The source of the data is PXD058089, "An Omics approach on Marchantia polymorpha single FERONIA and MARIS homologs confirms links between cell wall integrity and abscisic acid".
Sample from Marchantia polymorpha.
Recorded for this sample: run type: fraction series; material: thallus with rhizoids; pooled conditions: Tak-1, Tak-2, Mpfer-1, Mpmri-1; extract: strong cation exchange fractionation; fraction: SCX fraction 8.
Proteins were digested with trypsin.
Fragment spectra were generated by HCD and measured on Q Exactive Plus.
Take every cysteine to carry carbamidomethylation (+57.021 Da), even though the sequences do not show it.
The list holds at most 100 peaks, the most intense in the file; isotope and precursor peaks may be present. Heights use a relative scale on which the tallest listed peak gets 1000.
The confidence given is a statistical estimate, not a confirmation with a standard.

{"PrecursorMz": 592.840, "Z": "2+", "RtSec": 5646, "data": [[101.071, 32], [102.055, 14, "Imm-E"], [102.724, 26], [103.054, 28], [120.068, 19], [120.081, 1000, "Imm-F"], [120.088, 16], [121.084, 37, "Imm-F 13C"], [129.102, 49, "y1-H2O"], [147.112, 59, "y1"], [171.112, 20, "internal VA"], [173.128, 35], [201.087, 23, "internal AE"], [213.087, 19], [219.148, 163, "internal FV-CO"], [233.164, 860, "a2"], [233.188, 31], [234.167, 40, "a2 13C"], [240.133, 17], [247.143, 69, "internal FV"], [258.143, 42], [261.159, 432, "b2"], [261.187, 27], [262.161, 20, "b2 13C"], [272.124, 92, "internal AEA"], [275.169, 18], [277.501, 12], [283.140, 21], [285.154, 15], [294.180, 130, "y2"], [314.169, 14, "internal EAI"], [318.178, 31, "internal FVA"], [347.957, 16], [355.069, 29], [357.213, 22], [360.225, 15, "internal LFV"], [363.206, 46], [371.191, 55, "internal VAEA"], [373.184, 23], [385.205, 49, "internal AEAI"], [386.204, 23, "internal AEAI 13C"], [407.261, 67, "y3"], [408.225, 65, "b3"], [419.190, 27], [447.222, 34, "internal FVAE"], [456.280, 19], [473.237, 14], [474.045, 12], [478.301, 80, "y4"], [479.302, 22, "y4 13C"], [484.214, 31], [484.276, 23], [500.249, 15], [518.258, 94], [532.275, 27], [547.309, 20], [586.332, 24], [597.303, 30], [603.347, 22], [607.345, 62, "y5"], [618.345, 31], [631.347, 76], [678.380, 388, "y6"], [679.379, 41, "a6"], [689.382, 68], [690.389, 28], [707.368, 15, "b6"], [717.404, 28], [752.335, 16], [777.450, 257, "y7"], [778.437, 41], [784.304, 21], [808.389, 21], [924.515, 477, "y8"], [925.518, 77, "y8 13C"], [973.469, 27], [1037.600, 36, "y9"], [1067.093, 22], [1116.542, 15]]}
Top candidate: FLFVAEAIFK (prob. 50%); else FLFVAEALFK (prob. 50%)
Leucine and isoleucine cannot be told apart here.
Precursor neutral mass: 1183.665 Da